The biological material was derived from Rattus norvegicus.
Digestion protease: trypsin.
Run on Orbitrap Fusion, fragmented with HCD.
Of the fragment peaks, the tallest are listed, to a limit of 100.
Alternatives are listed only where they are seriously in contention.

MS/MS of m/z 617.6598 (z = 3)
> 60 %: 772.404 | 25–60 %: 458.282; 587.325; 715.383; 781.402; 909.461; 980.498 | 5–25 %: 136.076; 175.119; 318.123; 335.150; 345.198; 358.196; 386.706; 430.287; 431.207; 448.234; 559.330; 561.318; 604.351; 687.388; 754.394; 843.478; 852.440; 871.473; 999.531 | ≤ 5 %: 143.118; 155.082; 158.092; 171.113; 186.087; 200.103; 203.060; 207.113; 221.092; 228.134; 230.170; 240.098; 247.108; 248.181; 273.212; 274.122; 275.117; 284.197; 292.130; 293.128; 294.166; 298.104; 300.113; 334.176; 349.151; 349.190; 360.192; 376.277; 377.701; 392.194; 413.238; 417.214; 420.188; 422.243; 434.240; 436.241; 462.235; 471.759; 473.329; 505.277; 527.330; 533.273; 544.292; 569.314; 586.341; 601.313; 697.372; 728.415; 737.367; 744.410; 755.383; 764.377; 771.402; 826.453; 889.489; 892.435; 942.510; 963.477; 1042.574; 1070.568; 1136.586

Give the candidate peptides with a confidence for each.
[+229.1629]-DLEQGVAGAYGLLC[+57.0215]R
Confidence: 0.99

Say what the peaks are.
{"imm Y": 136.076, "internal-VA-28": 143.118, "y_1-17": 158.092, "internal-VA": 171.113, "y_1": 175.119, "internal-QG": 186.087, "internal-AGA": 200.103, "internal-YG": 221.092, "internal-GVA": 228.134, "intact tag": 230.170, "internal-LC[+57.0215]": 274.122, "internal-GLL": 284.197, "internal-GAY": 292.130, "y_2-17": 318.123, "internal-YGL": 334.176, "y_2": 335.150, "b_1": 345.198, "internal-GAYG": 349.151, "a_2": 430.287, "y_3-17": 431.207, "y_3": 448.234, "b_2": 458.282, "y_4-17": 544.292, "a_3": 559.330, "y_4": 561.318, "b_3-18": 569.314, "b_3": 587.325, "y_5-17": 601.313, "a_4": 687.388, "b_4-18": 697.372, "b_4": 715.383, "a_5": 744.410, "b_5-18": 754.394, "b_5-17": 755.383, "y_6-17": 764.377, "b_5": 772.404, "y_6": 781.402, "a_6": 843.478, "y_7": 852.440, "b_6": 871.473, "y_8-17": 892.435, "y_8": 909.461, "b_7": 942.510, "y_9-17": 963.477, "y_9": 980.498, "b_8": 999.531, "a_9": 1042.574, "b_9": 1070.568, "y_11": 1136.586}

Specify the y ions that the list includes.
y1, y2, y3, y4, y6, y7, y8, y9 and y11.

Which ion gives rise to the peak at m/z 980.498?
Peak m/z 980.498 -> y_9: the last 9 residues (AGAYGLLCR), charge 1+.

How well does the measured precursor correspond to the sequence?
Error +0.9 ppm vs. calculated m/z 617.6593.

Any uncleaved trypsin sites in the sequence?
None were missed.